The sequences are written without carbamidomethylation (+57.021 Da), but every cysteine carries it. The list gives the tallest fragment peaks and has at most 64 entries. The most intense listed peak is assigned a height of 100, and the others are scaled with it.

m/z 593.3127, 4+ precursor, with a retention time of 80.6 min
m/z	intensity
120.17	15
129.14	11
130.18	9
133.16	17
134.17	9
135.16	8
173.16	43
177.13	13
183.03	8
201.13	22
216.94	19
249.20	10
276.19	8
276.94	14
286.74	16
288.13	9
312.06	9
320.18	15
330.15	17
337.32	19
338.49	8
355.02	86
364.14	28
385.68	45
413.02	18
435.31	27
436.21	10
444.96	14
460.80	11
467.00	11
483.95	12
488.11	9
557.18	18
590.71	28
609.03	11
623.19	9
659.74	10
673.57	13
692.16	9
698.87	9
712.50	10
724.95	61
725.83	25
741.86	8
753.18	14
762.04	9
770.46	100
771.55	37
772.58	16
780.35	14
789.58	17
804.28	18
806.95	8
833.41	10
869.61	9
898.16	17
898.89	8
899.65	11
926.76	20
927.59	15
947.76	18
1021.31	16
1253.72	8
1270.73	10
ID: ISEFVFQHLN(deam)DIGVPTHFIR
Probability: 0.80
Lower-ranked matches: ISEFVFQ(deam)HLNDIGVPTHFIR (0.10)
Protein: Phosphoribosylaminoimidazole-succinocarboxamide synthase (purC, B7L1X6)
Neutral mass: 2369.222 Da
Assignments for the leading candidate:
120.17	15	imm F
129.14	11	?
130.18	9	?
133.16	17	?
134.17	9	?
135.16	8	?
173.16	43	a2+
177.13	13	?
183.03	8	b2-H2O+
201.13	22	b2+
216.94	19	?
249.20	10	?
276.19	8	?
276.94	14	?
286.74	16	y4++
288.13	9	y2+
312.06	9	?
320.18	15	?
330.15	17	b3+
337.32	19	y5++
338.49	8	?
355.02	86	?
364.14	28	?
385.68	45	y10+++ or y6++
413.02	18	?
435.31	27	y3+
436.21	10	y3+ iso1
444.96	14	?
460.80	11	?
467.00	11	?
483.95	12	?
488.11	9	?
557.18	18	?
590.71	28	?
609.03	11	b10++
623.19	9	?
659.74	10	?
673.57	13	?
692.16	9	y12++
698.87	9	?
712.50	10	?
724.95	61	?
725.83	25	?
741.86	8	?
753.18	14	?
762.04	9	?
770.46	100	y6+
771.55	37	y6+ iso1
772.58	16	?
780.35	14	?
789.58	17	?
804.28	18	?
806.95	8	?
833.41	10	b7-H2O+
869.61	9	y7+
898.16	17	y15++
898.89	8	?
899.65	11	?
926.76	20	?
927.59	15	?
947.76	18	y16++
1021.31	16	y17++
1253.72	8	?
1270.73	10	?

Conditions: Sample from Methylorubrum extorquens PA1. The study examines how rare-earth elements such as La3+ regulate methanol dehydrogenases and other proteins in the phyllosphere bacterium Methylobacterium extorquens PA1. Proteomes of bacteria recovered from Arabidopsis thaliana leaves (in planta) were compared with those of bacteria grown on plates, and La3+-regulated proteins were identified in defined media. Experimental condition: strain: PA1; material: bacterial cells. Proteins were cut into peptides with trypsin. Data were collected with HCD fragmentation on Orbitrap Fusion. Low-resolution MS/MS; allow 0.5 m/z on fragment masses.